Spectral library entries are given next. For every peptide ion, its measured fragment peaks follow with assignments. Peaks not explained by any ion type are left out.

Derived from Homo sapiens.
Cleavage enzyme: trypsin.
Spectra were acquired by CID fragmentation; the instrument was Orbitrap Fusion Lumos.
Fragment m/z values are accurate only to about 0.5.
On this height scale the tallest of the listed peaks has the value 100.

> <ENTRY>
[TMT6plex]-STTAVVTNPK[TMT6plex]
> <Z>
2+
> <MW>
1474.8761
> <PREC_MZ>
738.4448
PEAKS
473.3|100 "y2"
689.3|75 "b5"
788.5|53 "b6"
688.4|48 "y4"
787.4|38 "y5"
590.3|36 "b4"
729.3|35 "precursor-18(2+)"
690.5|30 "b5 13C"
889.6|29 "b7"
886.5|24 "y6"
587.3|17 "y3"
376.3|13 "y1"
519.2|12 "b3"
1058.7|12 "y8"
789.5|9 "b6 13C"
474.3|9 "y2 13C"
661.4|8 "a5"
418.2|8 "b2"
317.2|7 "b1"
871.5|6 "b7-18"
562.3|6 "a4"
887.6|6 "y6 13C"
491.3|5 "a3"
455.4|5 "y2-18"
572.3|3 "b4-18"
How sure: confident

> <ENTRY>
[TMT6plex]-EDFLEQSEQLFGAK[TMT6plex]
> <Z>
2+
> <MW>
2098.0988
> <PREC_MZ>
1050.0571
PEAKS
474.2|100 "b2"
863.4|55 "b5"
734.4|53 "b4"
504.3|49 "y3"
651.3|48 "y4"
621.3|43 "b3"
991.4|37 "b6"
376.2|30 "y1"
735.4|27 "b4 13C"
764.4|27 "y5"
1108.5|24 "y8"
1236.6|21 "y9"
892.5|20 "y6"
1365.7|19 "y10"
359.2|17 "b1"
How sure: confident

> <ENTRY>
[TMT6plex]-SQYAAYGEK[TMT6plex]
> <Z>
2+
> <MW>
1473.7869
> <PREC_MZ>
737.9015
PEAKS
867.6|100 "y6"
679.3|99 "b4"
562.4|96 "y3"
796.5|92 "y5"
729.1|86 "precursor-18(2+)"
725.4|83 "y4"
608.3|76 "b3"
913.6|72 "b6"
750.4|65 "b5"
376.3|64 "y1"
445.3|54 "b2"
1158.8|35 "y8"
580.4|34 "a3"
317.3|25 "b1"
970.7|21 "b7"
680.4|15 "b4 13C"
505.4|15 "y2"
417.3|14 "a2"
726.6|10 "y4 13C"
609.3|10 "b3 13C"
1141.5|10 "y8-17"
751.5|10 "b5 13C"
563.3|9 "y3 13C"
427.3|9 "b2-18"
289.3|8 "a1"
797.6|8 "y5 13C"
1071.5|7 "a8"
487.4|4 "y2-18"
446.3|4 "b2 13C"
570.8|4 "y8-18(2+)"
1140.6|3 "y8-18"
How sure: confident